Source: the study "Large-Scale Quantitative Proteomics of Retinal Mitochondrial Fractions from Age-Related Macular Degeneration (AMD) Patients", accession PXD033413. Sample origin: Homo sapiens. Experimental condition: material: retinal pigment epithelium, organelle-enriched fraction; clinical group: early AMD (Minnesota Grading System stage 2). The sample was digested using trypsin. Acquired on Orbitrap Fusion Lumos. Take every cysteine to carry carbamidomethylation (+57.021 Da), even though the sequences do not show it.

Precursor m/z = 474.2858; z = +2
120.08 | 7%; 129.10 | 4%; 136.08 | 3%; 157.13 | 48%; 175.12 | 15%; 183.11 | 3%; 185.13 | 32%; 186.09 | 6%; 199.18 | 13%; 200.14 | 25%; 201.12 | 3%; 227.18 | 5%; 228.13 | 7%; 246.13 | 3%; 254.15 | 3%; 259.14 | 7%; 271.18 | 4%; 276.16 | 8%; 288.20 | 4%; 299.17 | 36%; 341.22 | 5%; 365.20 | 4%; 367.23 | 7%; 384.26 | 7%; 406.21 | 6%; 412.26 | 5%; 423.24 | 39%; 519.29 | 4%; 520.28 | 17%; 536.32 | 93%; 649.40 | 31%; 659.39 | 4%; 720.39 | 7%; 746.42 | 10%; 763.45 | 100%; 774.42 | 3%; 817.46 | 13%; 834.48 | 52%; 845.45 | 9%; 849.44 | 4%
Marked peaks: 175.12 y1 +R | 276.16 y2 +T | 423.24 y3 +F | 536.32 y4 +L | 649.40 y5 +I | 763.45 y6 +N | 834.48 y7 +A | 185.13 b2 +LA | 299.17 b3 +N | 412.26 b4 +I | 259.14 y2-NH3 | 406.21 y3-NH3 | 519.29 y4-NH3 | 746.42 y6-NH3 | 817.46 y7-NH3 | 157.13 a2 | 271.18 a3 | 384.26 a4 | 186.09 internal-AN | 199.18 internal-IL-CO | 200.14 internal-NI-CO | 227.18 internal-IL | 228.13 internal-NI | 341.22 internal-NIL | 120.08 immonium F
Best hit: LANILFTR [0.99]
Calculated mass: 946.5600 Da
Explained intensity: 88%
Backbone bonds with an ion: 7 of 7
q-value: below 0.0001
Species: Homo sapiens
Residues whose order the peaks leave open: none